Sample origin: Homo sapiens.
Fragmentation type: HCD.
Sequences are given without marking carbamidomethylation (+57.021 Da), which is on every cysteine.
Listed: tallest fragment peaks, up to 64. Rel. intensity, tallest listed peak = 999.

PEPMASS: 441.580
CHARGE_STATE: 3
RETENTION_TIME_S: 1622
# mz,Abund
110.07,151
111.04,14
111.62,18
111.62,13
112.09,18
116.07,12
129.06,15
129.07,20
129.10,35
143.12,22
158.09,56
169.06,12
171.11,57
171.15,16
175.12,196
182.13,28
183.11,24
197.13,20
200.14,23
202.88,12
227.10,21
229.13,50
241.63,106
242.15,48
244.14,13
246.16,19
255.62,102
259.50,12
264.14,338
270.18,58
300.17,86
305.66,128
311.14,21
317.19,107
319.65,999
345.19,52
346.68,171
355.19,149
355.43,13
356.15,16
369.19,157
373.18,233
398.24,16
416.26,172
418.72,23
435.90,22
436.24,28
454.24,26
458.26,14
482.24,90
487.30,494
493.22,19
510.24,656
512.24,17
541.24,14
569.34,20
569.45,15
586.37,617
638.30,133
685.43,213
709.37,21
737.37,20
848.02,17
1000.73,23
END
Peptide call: RSEHQVVAVAAR - 0.99
Molecular formula: C55H95N21O17
Calculated monoisotopic mass: 1321.7215 Da
Matched intensity: 79%
Source protein: Trans-1,2-dihydrobenzene-1,2-diol dehydrogenase (DHDH, Q9UQ10)
Position in protein: 26-37
Protein's organism: Homo sapiens
Observed mass: 1321.718 Da
Residues the ladder does not order: R1-S2
Identified fragments: {"y1": 175.12, "y2": 246.16, "y3": 317.19, "y4": 416.26, "y5": 487.30, "y6": 586.37, "y7": 685.43, "b2": 244.14, "b3": 373.18, "b4": 510.24, "b4^2+": 255.62, "b5": 638.30, "b5^2+": 319.65, "b6": 737.37, "b6^2+": 369.19, "b7^2+": 418.72, "b8^2+": 454.24, "y1-NH3": 158.09, "y2-NH3": 229.13, "y3-NH3": 300.17, "y6-NH3": 569.34, "b3-NH3": 356.15, "b4-NH3": 493.22, "b5-NH3^2+": 311.14, "a3": 345.19, "a4": 482.24, "a6": 709.37, "precursor-NH3^3+": 435.90, "internal VA-CO": 143.12, "internal VA": 171.11, "internal AVA": 242.15, "internal VVA": 270.18, "imm H": 110.07, "imm R-NH3": 112.09, "precursor-NH3^3+ 13C": 436.24}